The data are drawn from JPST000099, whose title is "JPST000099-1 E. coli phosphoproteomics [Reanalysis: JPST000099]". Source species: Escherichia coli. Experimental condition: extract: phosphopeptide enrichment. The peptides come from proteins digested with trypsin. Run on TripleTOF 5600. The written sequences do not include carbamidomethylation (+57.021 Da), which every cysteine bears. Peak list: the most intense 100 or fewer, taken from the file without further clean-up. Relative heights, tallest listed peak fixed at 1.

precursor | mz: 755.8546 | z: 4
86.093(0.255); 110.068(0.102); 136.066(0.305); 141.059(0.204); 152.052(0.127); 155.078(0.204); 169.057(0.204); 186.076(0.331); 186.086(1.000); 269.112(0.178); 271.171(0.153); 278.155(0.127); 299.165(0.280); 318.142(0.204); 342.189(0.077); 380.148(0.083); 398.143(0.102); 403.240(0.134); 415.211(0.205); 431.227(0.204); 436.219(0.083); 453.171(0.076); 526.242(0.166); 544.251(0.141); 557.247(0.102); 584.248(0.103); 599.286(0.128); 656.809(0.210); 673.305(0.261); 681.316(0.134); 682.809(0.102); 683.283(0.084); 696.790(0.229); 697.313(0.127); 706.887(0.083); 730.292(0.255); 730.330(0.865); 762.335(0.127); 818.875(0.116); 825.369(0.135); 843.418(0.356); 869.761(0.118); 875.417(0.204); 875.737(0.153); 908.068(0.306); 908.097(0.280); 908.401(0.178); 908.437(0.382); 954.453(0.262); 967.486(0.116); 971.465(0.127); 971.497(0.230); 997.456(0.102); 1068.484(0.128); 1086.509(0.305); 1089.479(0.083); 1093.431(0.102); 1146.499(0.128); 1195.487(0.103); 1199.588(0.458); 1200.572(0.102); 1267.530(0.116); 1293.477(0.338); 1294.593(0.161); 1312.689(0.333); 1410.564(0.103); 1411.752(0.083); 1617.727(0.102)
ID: ANLPGYLGNCHS[+79.9663]SGTVILDQLGEEHMK
Reliability: about even, 40%
Could also be: ANLPGYLGNCHSS[+79.9663]GTVILDQLGEEHMK - about even, 40%; ANLPGYLGNCHSSGT[+79.9663]VILDQLGEEHMK - less likely, 20%
Localization is not certain.
Source protein: Phosphopentomutase (deoB, P0A6K8)
Location: 136-162
Taxon: Escherichia coli
Neutral mass: 3019.389 Da
Ions assigned under the best match: 278.16 is y2; 415.21 is y3; 544.25 is y4; 673.31 is y5; 730.33 is y6; 843.42 is y7; 971.47 is y8; 1086.51 is y9; 1199.59 is y10; 1312.69 is y11; 1411.75 is y12; 1146.50 is y20 2+; 875.74 is y23 3+; 908.07 is y24 3+; 681.32 is y24 4+; 186.09 is b2; 599.29 is b11 2+; 1089.48 is b20 2+; 526.24 is y4-H2O; 954.45 is y8-NH3; 1068.48 is y9-H2O; 436.22 is b5-NH3; 1294.59 is b24-H2O 2+; 908.40 is y24 3+ iso1